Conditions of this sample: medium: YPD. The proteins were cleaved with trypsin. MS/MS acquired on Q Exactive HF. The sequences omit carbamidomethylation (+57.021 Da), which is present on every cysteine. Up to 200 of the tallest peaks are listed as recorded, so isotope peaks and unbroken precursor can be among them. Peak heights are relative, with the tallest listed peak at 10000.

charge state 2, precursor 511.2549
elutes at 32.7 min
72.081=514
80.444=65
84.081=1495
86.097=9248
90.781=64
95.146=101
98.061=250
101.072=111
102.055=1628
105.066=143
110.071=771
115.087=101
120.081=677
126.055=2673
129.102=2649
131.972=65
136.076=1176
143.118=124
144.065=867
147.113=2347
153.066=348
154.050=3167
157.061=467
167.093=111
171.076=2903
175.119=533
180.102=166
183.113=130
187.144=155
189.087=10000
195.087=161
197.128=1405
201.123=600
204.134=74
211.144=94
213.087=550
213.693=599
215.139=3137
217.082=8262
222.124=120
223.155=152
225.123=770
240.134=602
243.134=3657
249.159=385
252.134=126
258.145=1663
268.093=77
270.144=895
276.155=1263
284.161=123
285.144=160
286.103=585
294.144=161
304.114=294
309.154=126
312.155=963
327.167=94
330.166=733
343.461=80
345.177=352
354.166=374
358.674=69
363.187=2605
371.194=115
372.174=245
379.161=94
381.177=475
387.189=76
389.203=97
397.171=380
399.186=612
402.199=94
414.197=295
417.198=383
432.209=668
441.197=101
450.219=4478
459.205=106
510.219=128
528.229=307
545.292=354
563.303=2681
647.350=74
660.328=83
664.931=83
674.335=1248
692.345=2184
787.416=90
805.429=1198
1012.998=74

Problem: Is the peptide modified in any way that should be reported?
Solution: No, none.

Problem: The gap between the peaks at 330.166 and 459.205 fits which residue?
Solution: The step is 129.039; glutamate (E) has residue mass 129.043 and matches it.

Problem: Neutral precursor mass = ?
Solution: The neutral mass is 1020.495 Da, from (m/z − 1.00728) × 2.

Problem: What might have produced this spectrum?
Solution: SEIEISSEK
Estimated confidence: 99%

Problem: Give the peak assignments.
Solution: Imm-K-NH3 = 84.08, Imm-L/I = 86.10, Imm-E = 102.06, y1-H2O = 129.10, y1 = 147.11, int IS-H2O = 183.11, a2 = 189.09, int IS = 201.12, int EI-CO = 215.14, b2 = 217.08, int EI-H2O = 225.12, int EI = 243.13, y2-H2O = 258.15, y2 = 276.16, int SSE-H2O = 286.10, int SSE = 304.11, b3-H2O = 312.16, b3 = 330.17, y3-H2O = 345.18, int EIE-H2O = 354.17, y3 = 363.19, int EIE = 372.17, int EISS = 417.20, y4-H2O = 432.21, b4-H2O = 441.20, y4 = 450.22, b4 = 459.21, y5-H2O = 545.29, y5 = 563.30, y6-H2O = 674.34, y6 = 692.35, y7-H2O = 787.42, y7 = 805.43

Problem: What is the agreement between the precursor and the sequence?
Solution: Expected m/z 511.2560; deviation -2.2 ppm.

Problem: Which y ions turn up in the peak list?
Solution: y1, y2, y3, y4, y5, y6 and y7.

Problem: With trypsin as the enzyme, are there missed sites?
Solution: It has none.